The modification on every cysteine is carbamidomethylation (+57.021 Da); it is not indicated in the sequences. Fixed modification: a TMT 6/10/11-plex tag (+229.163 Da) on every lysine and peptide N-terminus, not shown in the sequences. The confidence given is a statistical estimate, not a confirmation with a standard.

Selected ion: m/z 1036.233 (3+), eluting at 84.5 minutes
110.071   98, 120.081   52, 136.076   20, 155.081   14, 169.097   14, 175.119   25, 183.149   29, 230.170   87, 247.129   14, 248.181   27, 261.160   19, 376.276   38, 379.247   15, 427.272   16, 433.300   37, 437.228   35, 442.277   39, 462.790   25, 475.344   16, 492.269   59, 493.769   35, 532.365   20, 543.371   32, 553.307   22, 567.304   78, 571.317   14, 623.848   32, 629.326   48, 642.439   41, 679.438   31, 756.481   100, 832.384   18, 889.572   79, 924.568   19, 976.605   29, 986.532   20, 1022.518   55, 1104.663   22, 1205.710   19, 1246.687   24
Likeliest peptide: FDHPFLFIIFEEHTQSPIFVGK
Match probability: 0.50
Alternative assignments: FDHPFLFIIFEEHTQSPLFVGK (0.50)
Measured neutral mass: 3105.677 Da
Ion assignments (best match):
| m/z | ion |
|---|---|
| 376.28 | y1 |
| 433.30 | y2 |
| 532.37 | y3 |
| 679.44 | y4 |
| 889.57 | y6 |
| 976.61 | y7 |
| 1104.66 | y8 |
| 1205.71 | y9 |
| 492.27 | b2 |
| 629.33 | b3 |
| 437.23 | b5(2+) |
| 986.53 | b6 |
| 493.77 | b6(2+) |
| 567.30 | b7(2+) |
| 1246.69 | b8 |
| 623.85 | b8(2+) |
| 261.16 | int. FL |
| 110.07 | immonium H |
| 120.08 | immonium F |
| 230.17 | whole tag |

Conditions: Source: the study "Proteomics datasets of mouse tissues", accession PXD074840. The analysed material came from Mus musculus. Experimental condition: strain: C57BL/6N; sex: male and female mixed in TMT set. Cleaved with trypsin. Instrument and fragmentation method: Orbitrap Exploris 240, HCD.